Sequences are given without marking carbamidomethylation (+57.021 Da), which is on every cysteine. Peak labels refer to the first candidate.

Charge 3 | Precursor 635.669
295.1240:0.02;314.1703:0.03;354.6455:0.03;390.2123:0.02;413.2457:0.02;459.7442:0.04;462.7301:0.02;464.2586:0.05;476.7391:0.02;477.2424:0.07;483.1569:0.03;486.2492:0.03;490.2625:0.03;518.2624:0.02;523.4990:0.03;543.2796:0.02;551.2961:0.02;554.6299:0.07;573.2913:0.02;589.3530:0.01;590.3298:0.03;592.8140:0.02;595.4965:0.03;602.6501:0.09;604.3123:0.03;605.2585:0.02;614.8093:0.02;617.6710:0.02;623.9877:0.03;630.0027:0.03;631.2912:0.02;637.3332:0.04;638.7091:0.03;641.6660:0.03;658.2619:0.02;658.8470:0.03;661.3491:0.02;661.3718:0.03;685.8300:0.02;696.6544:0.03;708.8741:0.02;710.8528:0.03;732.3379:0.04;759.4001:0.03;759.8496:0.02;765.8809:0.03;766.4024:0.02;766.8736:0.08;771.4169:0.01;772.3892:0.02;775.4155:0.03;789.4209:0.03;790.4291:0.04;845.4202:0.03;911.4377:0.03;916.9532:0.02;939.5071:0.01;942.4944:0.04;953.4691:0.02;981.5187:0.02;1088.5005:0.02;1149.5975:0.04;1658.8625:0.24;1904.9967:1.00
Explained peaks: 390.2123: y4 | 477.2424: y5 | 590.3298: y6 | 661.3718: y7 | 789.4209: y8 | 476.7391: y9²⁺ | 658.8470: y12²⁺ | 765.8809: y14²⁺ | 1658.8625: y15 | 602.6501: y16³⁺ | 490.2625: b4 | 573.2913: y6-NH3 | 771.4169: y8-H2O | 772.3892: y8-NH3 | 630.0027: p-NH3³⁺ | 1904.9967: p
Proposed sequence: VFKDVVQHYQALSSAGR
Confidence: very high
Modified residues: none | Calculated monoisotopic mass: 1903.9904 Da | Bond coverage: 11 of 16 | Protein: Uncharacterized conserved protein (SAMN05444388_10135, A0A1M5FPD4) | Position in protein: 153-169 | Organism: Flavobacterium johnsoniae | Observed mass: 1903.985 Da

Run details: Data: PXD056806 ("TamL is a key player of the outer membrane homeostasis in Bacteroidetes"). Sample species: Flavobacterium johnsoniae. Sample conditions: medium: CYE medium. The proteins underwent trypsin digestion. Analysis was carried out on timsTOF Pro.